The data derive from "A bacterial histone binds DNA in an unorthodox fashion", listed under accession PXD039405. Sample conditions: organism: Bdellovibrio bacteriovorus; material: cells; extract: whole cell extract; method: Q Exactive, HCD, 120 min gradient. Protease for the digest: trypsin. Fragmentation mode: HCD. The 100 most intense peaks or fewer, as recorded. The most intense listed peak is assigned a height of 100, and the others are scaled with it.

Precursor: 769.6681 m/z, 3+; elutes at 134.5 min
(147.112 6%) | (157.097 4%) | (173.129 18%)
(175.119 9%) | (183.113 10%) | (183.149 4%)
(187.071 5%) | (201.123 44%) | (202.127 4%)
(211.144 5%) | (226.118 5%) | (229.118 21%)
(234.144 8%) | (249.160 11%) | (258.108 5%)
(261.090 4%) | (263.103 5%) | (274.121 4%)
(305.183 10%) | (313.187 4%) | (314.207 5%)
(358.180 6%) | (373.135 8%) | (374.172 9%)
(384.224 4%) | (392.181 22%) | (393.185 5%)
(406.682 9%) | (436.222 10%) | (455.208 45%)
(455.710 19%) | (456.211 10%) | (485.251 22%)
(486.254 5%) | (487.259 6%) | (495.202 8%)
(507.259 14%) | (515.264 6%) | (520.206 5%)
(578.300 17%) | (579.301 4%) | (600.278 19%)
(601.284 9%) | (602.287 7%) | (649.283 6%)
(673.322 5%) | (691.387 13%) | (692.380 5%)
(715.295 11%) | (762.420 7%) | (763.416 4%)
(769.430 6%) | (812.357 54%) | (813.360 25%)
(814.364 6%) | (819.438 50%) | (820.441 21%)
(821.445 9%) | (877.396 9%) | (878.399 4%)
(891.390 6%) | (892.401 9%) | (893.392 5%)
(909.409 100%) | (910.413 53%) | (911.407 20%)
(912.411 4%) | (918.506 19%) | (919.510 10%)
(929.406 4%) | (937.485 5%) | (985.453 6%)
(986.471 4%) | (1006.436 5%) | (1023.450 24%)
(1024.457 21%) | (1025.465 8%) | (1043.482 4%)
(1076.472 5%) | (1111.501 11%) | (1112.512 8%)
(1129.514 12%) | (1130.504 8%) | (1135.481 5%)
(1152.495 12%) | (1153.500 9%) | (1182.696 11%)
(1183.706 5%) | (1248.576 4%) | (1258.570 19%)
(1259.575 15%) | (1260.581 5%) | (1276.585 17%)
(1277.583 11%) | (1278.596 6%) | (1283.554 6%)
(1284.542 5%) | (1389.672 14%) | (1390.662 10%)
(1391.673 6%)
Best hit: EVYIDAADFMENPPDDYFR
Assignment confidence: firm
PTMs: none; Mass error: -0.6 ppm; Share of listed intensity explained: 52%; Backbone bonds with an ion: 10 of 18; Protein's organism: Bdellovibrio bacteriovorus; Neutral mass: 2305.982 Da; Order not shown by the fragments: E1-V2, I4-D8, F9-M10, P14-D15, Y17-F18
Peak assignments:
175.119  y1
485.251  y3
600.278  y4
812.357  y6
406.682  y6(2+)
909.409  y7
455.208  y7(2+)
1023.450  y8
1152.495  y9
229.118  b2
392.181  b3
877.396  b8
374.172  b3-18
487.259  b4-18
673.322  b6-18
201.123  a2
187.071  internal DA
258.108  internal DAA
261.090  internal ME
263.103  internal DF
373.135  internal DAAD
202.127  a2 isotope
393.185  b3 isotope
455.710  y7(2+) isotope
456.211  y7(2+) 2nd isotope
486.254  y3 isotope
601.284  y4 isotope
602.287  y4 2nd isotope
813.360  y6 isotope
814.364  y6 2nd isotope
878.399  b8 isotope
910.413  y7 isotope
1024.457  y8 isotope
1025.465  y8 2nd isotope
1153.500  y9 isotope